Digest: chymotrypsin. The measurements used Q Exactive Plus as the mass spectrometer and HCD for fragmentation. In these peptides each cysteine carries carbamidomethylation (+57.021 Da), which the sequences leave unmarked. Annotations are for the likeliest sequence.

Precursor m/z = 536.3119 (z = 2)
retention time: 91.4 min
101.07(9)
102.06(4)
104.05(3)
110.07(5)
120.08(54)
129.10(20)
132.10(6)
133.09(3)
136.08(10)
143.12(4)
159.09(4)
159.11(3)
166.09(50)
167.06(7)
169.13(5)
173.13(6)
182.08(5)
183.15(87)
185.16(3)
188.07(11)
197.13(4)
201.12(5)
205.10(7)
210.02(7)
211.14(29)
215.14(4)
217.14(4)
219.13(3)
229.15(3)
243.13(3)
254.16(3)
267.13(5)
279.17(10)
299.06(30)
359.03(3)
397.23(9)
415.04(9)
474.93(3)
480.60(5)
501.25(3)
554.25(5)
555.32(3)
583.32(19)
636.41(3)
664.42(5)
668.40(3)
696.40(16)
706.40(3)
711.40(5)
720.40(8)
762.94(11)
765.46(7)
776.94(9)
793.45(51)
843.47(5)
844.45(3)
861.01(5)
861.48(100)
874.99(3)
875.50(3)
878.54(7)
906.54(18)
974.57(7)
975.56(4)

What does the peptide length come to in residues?
It has 9 residues.

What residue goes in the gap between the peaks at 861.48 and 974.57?
Gap of 113.09 observed, consistent with residue mass 113.08 for leucine or isoleucine (L/I).

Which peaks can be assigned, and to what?
ion	m/z
y1 +F	166.09
y2 +L	279.17
y7	861.48
y8 +L	974.57
b2 +PL	211.14
b6	664.42
b7 +E	793.45
b7^2	397.23
b8 +L	906.54
y7-18	843.47
y7-17	844.45
a2	183.15
a6	636.41
a7	765.46
int(TV-28)	173.13
int(TV)	201.12
int(EL-28)	215.14
int(EL)	243.13
int(PR)	254.16
int(PRTVE)	583.32
int(PRTVEL)	696.40
imm. E	102.06
imm. F	120.08

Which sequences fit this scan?
* PLPRTVELF: near certain

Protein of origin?
Glutathione S-transferase kappa 1 (GSTK1, Q9Y2Q3), residues 3 to 11.

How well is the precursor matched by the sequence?
The calculated m/z equals 536.3135; accordingly, the error equals -3.0 ppm.

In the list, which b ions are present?
b2, b6, b7 and b8.